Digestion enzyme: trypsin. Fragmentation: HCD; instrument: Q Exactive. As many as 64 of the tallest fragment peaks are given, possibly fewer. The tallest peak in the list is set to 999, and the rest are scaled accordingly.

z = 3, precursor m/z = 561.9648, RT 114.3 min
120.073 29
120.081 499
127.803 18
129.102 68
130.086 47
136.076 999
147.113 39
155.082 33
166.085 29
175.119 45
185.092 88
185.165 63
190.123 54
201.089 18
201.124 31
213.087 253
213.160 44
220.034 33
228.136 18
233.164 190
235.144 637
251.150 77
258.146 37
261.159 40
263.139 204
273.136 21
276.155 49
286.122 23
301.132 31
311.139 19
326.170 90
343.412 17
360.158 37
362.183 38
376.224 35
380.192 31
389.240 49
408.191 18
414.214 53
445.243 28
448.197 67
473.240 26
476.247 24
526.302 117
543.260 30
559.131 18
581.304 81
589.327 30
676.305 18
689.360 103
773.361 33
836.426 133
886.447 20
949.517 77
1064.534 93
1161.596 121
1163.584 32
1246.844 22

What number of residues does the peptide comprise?
The peptide is 13 residues long.

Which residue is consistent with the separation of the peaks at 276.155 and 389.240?
For a gap of 113.085, the match is leucine or isoleucine (L/I), with residue mass 113.084.

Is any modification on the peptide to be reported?
No, there is none to report.

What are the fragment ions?
mz,ion
120.081,immonium F
129.102,y1-H2O
130.086,y1-NH3
136.076,immonium Y
147.113,y1
185.092,int. PD-CO
185.165,int. VL-CO
213.087,int. PD
213.160,int. VL
233.164,int. LF-CO
235.144,a2
251.150,int. HL
258.146,y2-H2O
261.159,int. LF
263.139,b2
273.136,int. YH-CO
276.155,y2
301.132,int. YH
311.139,int. FY
326.170,int. PDI
360.158,int. FPD
362.183,int. HLE-H2O
376.224,b3
380.192,int. HLE
389.240,y3
414.214,int. YHL
448.197,int. FYH
473.240,int. LFPD
526.302,y4
543.260,int. YHLE
581.304,y9++
689.360,y5
773.361,int. PDIFYH
836.426,y6
949.517,y7
1064.534,y8
1161.596,y9

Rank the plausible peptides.
YVLFPDIFYHLEK [0.99]

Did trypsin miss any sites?
There are none.